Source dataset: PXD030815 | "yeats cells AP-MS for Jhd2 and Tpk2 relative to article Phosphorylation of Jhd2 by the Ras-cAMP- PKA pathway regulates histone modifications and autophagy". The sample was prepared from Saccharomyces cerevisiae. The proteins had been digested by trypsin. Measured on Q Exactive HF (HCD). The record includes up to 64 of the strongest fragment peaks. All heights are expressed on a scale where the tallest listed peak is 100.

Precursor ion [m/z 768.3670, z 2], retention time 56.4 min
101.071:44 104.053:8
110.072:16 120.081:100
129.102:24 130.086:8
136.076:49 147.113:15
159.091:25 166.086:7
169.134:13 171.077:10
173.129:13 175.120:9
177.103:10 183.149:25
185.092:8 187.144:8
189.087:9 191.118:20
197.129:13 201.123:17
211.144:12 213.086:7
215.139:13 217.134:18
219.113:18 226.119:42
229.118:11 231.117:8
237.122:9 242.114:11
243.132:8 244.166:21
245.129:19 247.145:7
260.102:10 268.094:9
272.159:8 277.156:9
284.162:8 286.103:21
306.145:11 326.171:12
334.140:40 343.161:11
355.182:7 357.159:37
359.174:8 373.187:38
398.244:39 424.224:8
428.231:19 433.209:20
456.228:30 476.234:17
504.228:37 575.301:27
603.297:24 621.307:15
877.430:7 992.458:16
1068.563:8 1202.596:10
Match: FADPIDFIEDEPK (85%)
Molecular formula: C71H102N14O24
Error: +0.2 ppm
Backbone bonds with an ion: 6 of 12
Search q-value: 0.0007
Protein match: Eukaryotic translation initiation factor 3 subunit C (NIP1, P32497)
Location: 344-356
Neutral mass: 1534.719 Da
Specificity: one end was not made by the enzyme
Order taken from the database: F1-A2, P4-I5, F7-E11
Interpreted peaks:
* 120.081 = imm(F)
* 129.102 = y1-H2O
* 130.086 = y1-NH3
* 147.113 = y1
* 191.118 = a2
* 219.113 = b2
* 244.166 = y2
* 306.145 = a3
* 326.171 = int. DPI
* 334.140 = b3
* 877.430 = y7
* 992.458 = y8
* 1202.596 = y10